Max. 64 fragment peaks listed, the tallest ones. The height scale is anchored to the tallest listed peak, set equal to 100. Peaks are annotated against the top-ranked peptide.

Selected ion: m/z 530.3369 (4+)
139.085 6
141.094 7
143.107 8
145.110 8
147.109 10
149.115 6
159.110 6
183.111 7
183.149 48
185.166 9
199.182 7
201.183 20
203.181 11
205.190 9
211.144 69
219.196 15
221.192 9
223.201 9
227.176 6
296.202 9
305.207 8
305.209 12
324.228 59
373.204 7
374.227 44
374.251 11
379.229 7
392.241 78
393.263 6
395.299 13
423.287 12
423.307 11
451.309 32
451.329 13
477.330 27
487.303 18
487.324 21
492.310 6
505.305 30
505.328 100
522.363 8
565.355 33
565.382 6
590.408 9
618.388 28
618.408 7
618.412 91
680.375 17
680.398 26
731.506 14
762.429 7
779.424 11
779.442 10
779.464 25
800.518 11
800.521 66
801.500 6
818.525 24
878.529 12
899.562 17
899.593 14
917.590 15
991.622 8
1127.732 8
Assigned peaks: 183.149 [int. PL-CO], 199.182 [int. IL-CO], 211.144 [int. PL], 227.176 [int. IL], 324.228 [int. PLL], 392.241 [b1], 477.330 [a2], 487.303 [y6-H2O^2+], 487.324 [b2-H2O], 505.328 [b2], 522.363 [int. PLLVV], 565.355 [y2], 590.408 [a3], 618.412 [b3], 680.398 [y3], 731.506 [b4], 762.429 [y4-NH3], 779.464 [y4], 800.518 [b5-H2O], 818.525 [b5], 878.529 [y5], 899.593 [b6-H2O], 917.590 [b6], 991.622 [y6], 1127.732 [b8]
Best candidate: [+304.2054]-SILLSVPLLVVDNK[+304.2054]
Posterior probability: 99%
Chemical formula: C84[13C]14H172N22[15N]2O26
Error: -4.7 ppm
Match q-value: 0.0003
Protein: Coatomer subunit alpha (COPA, A0ABI7WVH3)
Position in protein: 1040-1053
Precursor neutral mass: 2117.318 Da

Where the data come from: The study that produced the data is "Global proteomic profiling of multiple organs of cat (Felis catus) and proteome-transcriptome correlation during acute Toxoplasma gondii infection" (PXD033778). Origin (species): Felis catus. Cats were orally infected with Toxoplasma gondii PRU cysts or given PBS, and six organs were harvested on day 7 post-infection. iTRAQ 8-plex proteomics compared infected and control cats in each organ. Experimental condition: time: 7 days post-infection. Digested with trypsin. Which instrument? TripleTOF 5600.